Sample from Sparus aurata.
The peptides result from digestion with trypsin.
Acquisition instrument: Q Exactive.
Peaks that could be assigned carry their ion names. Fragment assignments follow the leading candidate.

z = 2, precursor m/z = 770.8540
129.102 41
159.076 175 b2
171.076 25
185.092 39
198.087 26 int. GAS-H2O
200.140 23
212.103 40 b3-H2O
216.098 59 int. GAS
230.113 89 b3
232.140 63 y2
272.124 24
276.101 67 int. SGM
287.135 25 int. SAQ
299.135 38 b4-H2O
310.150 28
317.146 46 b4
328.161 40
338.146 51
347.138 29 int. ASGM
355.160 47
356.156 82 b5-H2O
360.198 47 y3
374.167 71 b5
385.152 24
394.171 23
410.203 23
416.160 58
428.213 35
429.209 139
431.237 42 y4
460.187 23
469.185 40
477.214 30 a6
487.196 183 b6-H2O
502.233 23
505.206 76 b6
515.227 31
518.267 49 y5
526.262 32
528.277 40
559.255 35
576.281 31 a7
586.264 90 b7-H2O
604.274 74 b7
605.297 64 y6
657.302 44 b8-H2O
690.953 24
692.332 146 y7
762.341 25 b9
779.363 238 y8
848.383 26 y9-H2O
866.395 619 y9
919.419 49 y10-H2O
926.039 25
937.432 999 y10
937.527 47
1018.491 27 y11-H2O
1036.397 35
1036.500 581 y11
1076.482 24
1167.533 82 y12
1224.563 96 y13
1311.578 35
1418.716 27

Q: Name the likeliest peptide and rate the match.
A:
- TGASGMVASSSSSAQGR (0.99)